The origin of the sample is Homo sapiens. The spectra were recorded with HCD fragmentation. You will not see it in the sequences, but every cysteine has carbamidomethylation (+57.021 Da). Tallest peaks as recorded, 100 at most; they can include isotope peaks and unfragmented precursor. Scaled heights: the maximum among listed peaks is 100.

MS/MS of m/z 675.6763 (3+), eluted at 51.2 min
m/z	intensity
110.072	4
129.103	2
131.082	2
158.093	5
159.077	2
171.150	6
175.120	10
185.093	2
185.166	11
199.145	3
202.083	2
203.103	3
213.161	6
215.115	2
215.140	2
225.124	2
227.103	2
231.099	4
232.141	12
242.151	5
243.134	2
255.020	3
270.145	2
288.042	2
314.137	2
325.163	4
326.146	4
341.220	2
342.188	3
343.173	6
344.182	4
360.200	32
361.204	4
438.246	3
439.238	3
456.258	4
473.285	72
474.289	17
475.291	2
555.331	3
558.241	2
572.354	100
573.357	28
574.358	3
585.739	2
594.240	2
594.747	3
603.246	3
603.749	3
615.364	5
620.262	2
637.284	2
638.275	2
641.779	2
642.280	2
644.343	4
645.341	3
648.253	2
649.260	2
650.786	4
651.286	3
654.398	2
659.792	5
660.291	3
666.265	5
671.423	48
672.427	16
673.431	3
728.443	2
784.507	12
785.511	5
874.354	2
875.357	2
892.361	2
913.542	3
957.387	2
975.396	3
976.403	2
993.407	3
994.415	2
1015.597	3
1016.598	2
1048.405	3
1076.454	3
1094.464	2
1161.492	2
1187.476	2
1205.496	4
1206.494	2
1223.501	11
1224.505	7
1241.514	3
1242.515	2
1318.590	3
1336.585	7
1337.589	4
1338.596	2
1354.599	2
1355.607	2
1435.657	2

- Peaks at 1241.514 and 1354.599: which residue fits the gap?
  That is a gap of 113.085, so it matches leucine or isoleucine (L/I) (residue mass 113.084).

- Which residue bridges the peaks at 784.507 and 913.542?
  The gap equals 129.035 and corresponds to glutamate (E), which has a residue mass of 129.043.

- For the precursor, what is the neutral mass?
  Multiplying (m/z − 1.00728) by 3 gives a neutral mass of 2024.007 Da.

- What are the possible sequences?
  {"[Carbamyl]-TWESHPETTELVVLQGR": "99%"}

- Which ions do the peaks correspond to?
  110.072 Imm-H, 158.093 y1-17, 171.150 internal VV-28, 175.120 y1, 185.093 internal TT-18, 185.166 internal LV-28, 199.145 internal VV, 203.103 internal TT, 213.161 internal LV, 215.115 y2-17, 215.140 internal EL-28, 225.124 internal EL-18, 227.103 internal PE, 231.099 internal ET, 232.141 y2, 242.151 internal LQ, 243.134 internal EL, 341.220 internal VLQ, 342.188 y3-18, 343.173 y3-17, 344.182 internal TEL, 360.200 y3, 361.204 y3 13C, 456.258 y4-17, 473.285 y4, 474.289 y4 13C, 475.291 y4 13C2, 555.331 y5-17, 558.241 internal PETTE, 572.354 y5, 573.357 y5 13C, 574.358 y5 13C2, 654.398 y6-17, 666.265 b5-18, 671.423 y6, 672.427 y6 13C, 673.431 y6 13C2, 784.507 y7, 785.511 y7 13C, 892.361 b7-18, 913.542 y8, 993.407 b8-18, 994.415 b8-18 13C, 1094.464 b9-18, 1223.501 b10-18, 1224.505 b10-18 13C, 1241.514 b10, 1242.515 b10 13C, 1336.585 b11-18, 1337.589 b11-18 13C, 1338.596 b11-18 13C2, 1354.599 b11, 1355.607 b11 13C, 1435.657 b12-18

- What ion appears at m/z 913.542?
  m/z 913.542 represents y8, namely the last 8 residues (ELVVLQGR), charge 1+.

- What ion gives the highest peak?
  The annotation at m/z 572.354 is y5, which stands for the last 5 residues (VLQGR), charge 1+.

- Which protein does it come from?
  Guanine nucleotide-binding protein-like 1 (GNL1, P36915), residues 529 to 545.